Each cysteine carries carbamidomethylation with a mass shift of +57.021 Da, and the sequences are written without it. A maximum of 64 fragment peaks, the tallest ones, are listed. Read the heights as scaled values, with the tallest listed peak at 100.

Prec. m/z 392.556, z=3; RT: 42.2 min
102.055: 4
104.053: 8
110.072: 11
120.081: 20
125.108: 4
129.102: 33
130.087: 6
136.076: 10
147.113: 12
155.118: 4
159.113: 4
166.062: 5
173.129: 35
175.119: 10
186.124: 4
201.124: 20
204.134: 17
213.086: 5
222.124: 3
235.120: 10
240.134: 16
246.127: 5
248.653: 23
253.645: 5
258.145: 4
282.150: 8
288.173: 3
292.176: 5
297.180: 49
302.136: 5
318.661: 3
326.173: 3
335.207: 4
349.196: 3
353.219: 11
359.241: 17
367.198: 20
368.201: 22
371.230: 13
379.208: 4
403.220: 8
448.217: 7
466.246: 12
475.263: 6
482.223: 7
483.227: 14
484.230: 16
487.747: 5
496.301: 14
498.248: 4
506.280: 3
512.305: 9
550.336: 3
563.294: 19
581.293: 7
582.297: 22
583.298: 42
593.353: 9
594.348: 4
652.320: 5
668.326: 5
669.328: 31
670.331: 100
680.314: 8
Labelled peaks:
ion	m/z
y1 +R	175.119
y3 +AL	359.241
y4 +H	496.301
y4 2+	248.653
y5 +P	593.353
y5 2+	297.180
y7 2+ +PD	403.220
b2 +EK	258.145
b3 +I	371.230
b2-H2O	240.134
b3-H2O	353.219
a1	102.055
internal IPD	326.173
immonium H	110.072
Proposed sequence: EKIPDPHALR
Confidence in the match: 0.99
Molecular formula: C52H86N16O15
Bond coverage: 6 of 9
Protein: Oxaloacetate tautomerase FAHD1, mitochondrial (Fahd1, Q8R0F8)
Protein positions: 135-144
Observed mass: 1174.646 Da

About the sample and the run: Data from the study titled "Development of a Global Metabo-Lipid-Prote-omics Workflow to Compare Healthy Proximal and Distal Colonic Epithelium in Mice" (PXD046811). Source organism: Mus musculus. Experimental condition: genotype: wild type; health: healthy. The enzyme used for digestion was trypsin. These are HCD spectra acquired on Q Exactive HF-X.